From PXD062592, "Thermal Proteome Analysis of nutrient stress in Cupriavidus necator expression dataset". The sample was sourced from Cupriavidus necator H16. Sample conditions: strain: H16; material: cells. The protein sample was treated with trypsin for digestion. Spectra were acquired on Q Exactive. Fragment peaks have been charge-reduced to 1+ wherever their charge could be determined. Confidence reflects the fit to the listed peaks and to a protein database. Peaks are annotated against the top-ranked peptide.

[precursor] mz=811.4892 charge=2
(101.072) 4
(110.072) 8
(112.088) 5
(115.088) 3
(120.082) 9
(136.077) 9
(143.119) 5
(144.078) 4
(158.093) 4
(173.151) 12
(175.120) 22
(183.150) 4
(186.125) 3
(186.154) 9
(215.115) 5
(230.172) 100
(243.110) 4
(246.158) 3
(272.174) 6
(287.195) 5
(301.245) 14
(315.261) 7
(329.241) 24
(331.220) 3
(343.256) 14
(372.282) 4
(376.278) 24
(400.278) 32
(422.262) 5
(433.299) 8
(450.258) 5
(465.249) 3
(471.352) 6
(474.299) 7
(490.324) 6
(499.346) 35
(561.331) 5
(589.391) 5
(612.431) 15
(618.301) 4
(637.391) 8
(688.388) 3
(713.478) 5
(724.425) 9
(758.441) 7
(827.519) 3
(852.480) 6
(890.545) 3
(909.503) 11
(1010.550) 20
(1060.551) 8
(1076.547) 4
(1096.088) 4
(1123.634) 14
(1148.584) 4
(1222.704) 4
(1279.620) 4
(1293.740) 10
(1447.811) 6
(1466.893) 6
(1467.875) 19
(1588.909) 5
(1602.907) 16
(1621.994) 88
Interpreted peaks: y1 376.278, y2 433.299, y4 637.391, y5 724.425, y7 852.480, y8 909.503, y9 1010.550, y10 1123.634, y11 1222.704, y12 1293.740, b1 329.241, b2 400.278, b3 499.346, b4 612.431, b5 713.478, b7 827.519, a1 301.245, a2 372.282, a3 471.352, immonium F 120.082, intact tag 230.172
Rank 1: (+229.16)-VAVITGGASGFGK(+229.16)
Posterior probability: 99%
Other possibilities: nothing close
PTMs: a TMT 6/10/11-plex tag on the N-terminus and a TMT 6/10/11-plex tag on K13
Share of listed intensity explained: 50%
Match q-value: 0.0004
Species: Cupriavidus necator
Observed mass: 1620.964 Da